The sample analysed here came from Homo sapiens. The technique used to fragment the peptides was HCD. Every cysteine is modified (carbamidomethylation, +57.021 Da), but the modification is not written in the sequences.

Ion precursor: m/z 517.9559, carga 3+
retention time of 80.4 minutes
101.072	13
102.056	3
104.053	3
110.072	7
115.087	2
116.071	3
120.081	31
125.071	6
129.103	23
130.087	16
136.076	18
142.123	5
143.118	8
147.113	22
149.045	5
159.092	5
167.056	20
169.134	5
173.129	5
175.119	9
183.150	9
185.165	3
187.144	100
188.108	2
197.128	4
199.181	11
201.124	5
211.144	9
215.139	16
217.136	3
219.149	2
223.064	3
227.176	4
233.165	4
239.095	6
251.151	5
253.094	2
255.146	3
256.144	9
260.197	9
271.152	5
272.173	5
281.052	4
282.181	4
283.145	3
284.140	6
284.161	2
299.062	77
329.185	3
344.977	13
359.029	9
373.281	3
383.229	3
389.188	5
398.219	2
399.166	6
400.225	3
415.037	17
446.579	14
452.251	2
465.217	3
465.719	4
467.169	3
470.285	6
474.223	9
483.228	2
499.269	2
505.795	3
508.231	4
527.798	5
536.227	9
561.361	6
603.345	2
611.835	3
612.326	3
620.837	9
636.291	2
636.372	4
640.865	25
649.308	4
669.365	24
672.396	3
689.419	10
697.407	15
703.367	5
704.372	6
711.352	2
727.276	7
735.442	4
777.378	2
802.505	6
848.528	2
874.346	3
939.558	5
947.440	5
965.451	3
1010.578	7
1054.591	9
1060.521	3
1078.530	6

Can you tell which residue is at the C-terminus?
K = lysine.

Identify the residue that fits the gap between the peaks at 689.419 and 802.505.
Gap: 113.086 | Match: leucine or isoleucine (L/I) | Residue mass: 113.084

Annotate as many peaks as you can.
101.072 → imm. Q
110.072 → imm. H
129.103 → y(1)-H2O
130.087 → y(1)-NH3
147.113 → y(1)
159.092 → imm. W
187.144 → y(3)^2
197.128 → b(2)-H2O
215.139 → b(2)
260.197 → y(2)
373.281 → y(3)
399.166 → PWD internal
446.579 → y(11)^3
470.285 → y(8)^2
527.798 → y(9)^2
536.227 → PWDH internal
561.361 → y(5)
611.835 → y(10)-H2O^2
612.326 → y(10)-NH3^2
620.837 → y(10)^2
649.308 → PWDHI internal
669.365 → y(11)^2
672.396 → y(6)-NH3
689.419 → y(6)
802.505 → y(7)
939.558 → y(8)
1054.591 → y(9)
1060.521 → b(9)-H2O
1078.530 → b(9)

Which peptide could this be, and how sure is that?
TLPWDHIQSTLLK - 99%